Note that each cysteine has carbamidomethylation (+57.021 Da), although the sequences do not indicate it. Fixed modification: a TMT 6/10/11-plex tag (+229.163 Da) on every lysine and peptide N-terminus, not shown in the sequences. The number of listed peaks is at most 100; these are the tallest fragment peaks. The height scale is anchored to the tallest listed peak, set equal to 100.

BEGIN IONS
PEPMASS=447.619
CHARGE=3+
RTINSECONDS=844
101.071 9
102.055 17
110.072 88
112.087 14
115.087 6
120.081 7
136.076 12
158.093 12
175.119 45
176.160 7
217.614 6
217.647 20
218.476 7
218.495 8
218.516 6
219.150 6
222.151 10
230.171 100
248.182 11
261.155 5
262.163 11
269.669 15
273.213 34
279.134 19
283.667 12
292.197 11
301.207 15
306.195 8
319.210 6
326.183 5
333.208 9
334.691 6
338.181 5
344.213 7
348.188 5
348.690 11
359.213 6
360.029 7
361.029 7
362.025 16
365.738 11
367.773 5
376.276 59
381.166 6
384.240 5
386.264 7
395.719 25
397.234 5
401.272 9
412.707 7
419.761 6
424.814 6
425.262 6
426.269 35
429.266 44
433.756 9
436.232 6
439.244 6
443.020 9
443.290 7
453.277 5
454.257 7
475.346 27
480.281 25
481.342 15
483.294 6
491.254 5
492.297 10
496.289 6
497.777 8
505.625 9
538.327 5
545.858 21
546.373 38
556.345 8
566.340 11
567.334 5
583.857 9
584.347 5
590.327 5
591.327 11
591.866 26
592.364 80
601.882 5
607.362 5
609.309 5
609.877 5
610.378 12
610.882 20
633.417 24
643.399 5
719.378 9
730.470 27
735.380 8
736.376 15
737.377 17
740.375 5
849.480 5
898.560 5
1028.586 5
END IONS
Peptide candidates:
1. GRPAPSAVK (prob. 98%)
Explained intensity: 26%
Backbone bonds with an ion: 5 of 8
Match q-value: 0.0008
Organism: Rattus norvegicus
Neutral mass: 1339.835 Da
Annotated peaks:
y1+: 376.28
y2+: 475.35
y4+: 633.42
y5+: 730.47
y5++: 365.74
y7+: 898.56
b2+: 443.29
b2++: 222.15
b4++: 306.20
b7++: 433.76
b8++: 483.29
b2-NH3+: 426.27
b3-NH3++: 262.16
b7-NH3+: 849.48
imm. R-NH3: 112.09
tag ion: 230.17

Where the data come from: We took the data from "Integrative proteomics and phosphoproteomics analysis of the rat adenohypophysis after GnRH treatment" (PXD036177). The sample originates from Rattus norvegicus. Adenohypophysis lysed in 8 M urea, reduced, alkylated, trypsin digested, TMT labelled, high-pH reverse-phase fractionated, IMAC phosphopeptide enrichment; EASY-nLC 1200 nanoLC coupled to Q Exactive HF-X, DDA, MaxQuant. Recorded for this sample: material: adenohypophysis; multiplexed conditions: negative control and GnRH (gonadorelin) treated. Enzyme: trypsin. MS2 fragmentation method: HCD.